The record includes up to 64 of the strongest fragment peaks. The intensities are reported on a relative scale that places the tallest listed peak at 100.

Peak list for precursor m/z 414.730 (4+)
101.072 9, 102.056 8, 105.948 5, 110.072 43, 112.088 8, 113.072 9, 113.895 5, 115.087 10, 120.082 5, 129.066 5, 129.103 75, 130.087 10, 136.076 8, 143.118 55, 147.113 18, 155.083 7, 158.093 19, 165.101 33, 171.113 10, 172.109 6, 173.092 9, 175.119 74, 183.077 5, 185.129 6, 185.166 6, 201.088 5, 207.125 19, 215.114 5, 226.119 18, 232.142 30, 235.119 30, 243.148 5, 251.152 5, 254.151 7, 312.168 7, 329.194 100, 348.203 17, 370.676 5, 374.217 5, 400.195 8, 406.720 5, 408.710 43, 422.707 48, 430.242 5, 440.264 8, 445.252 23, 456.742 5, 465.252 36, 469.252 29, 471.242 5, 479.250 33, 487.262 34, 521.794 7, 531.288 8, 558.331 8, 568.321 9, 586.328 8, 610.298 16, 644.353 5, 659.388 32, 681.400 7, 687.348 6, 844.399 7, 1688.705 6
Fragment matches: 102.056 Imm-E, 110.072 Imm-H, 112.088 Imm-R-NH3, 113.072 b2-H2O^2, 155.083 internal-PG, 158.093 y1-NH3, 165.101 y3^2, 175.119 y1, 207.125 internal-HP-CO, 215.114 y2-NH3, 226.119 b2-NH3, 232.142 y2, 235.119 internal-HP, 243.148 b2, 251.152 internal-HI, 312.168 y3-NH3, 329.194 y3, 348.203 internal-PHI, 422.707 b7^2, 430.242 y4, 469.252 y5-H2O, 479.250 b8^2, 487.262 y5, 568.321 y6-H2O, 586.328 y6, 610.298 b5, 681.400 y7-H2O, 844.399 b7
Ranking:
#1 NKETHPHIIVGTPGR, 0.95
Modifications: none; Calculated mass: 1654.8903 Da; Share of listed intensity explained: 57%; Cleavages seen: 10 of 14; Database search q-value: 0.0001; Protein's organism: Neurospora crassa; Observed mass: 1654.891 Da; Residues whose order the peaks leave open: N1-K2, E3-H5, P6-H7

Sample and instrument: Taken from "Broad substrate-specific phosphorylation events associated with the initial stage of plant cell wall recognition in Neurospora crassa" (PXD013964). organism=Neurospora crassa. Digestion of the proteins employed trypsin. The data come from Q Exactive.